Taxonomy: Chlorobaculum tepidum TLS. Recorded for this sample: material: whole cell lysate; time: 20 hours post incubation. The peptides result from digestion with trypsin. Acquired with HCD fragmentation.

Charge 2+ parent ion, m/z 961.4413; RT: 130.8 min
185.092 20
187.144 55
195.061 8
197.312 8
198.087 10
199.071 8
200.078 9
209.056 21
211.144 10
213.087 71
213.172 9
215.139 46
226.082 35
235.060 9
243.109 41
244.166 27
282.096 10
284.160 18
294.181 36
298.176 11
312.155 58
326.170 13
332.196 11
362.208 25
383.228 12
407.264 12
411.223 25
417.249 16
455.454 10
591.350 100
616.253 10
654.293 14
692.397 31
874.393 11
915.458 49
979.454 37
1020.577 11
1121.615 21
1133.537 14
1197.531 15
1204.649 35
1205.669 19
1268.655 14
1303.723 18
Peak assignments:
654.293 → y5+
979.454 → y8+
1197.531 → y10+
215.139 → b2+
362.208 → b3+
915.458 → y8-CH4SO+
1133.537 → y10-CH4SO+
187.144 → a2+
Candidate sequences:
* TIFAYESMPEVMQM[+15.9949]TK	uncertain
* TIFAYESMPEVM[+15.9949]QMTK	outside chance
Protein: magnesium chelatase (CT1955, H2VFJ5) | Measured neutral mass: 1920.868 Da
Probably mixed in: NQPDVVM[+15.9949]TTNITPSIFK, charge 2, m/z 960.99; its peaks: b2+ 243.109, y2+ 294.181, y3+ 407.264, y5+ 591.350, y6+ 692.397, y9+ 1020.577, y10+ 1121.615, y11+ 1268.655